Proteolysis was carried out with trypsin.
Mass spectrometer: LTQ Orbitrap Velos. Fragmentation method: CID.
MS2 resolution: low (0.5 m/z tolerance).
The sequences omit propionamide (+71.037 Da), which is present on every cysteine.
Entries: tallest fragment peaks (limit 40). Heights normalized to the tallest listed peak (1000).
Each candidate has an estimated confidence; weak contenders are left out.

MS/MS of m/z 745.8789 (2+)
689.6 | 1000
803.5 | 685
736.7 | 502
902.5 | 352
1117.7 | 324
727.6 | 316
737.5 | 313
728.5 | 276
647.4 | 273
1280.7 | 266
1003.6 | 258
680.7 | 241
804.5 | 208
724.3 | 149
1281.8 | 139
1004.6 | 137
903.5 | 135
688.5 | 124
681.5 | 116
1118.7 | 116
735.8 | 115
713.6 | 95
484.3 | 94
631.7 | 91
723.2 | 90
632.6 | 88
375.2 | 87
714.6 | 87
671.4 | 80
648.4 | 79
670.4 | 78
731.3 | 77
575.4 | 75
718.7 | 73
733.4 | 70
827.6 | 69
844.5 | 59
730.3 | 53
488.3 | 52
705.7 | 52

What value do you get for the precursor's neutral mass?
1489.743 Da; that is (m/z − 1.00728) times 2.

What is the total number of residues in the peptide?
A total of 13 residues.

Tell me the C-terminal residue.
K, lysine.

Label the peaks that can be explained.
484.3 -> y4; 647.4 -> y5 +Y; 803.5 -> y7 +GV; 902.5 -> y8 +V; 1003.6 -> y9 +T; 1117.7 -> y10 +N; 1280.7 -> y11 +Y; 689.6 -> y12^2 +P; 488.3 -> b4; 688.5 -> b6 +TV; 844.5 -> b8 +GV; 680.7 -> y12-H2O^2; 670.4 -> b6-H2O; 671.4 -> b6-NH3; 827.6 -> b8-NH3; 736.7 -> precursor-H2O^2; 648.4 -> y5 13C; 804.5 -> y7 13C; 903.5 -> y8 13C; 1004.6 -> y9 13C; 1118.7 -> y10 13C; 1281.8 -> y11 13C

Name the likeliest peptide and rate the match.
LPYNTVGVYSYSK
Estimated confidence: very high, 99%

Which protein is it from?
Aminotransferase (CD630_25150, Q182K1), residues 314 to 326.

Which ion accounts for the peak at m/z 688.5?
The peak at m/z 688.5 comes from b6, that is, the first 6 residues (LPYNTV), charge 1+.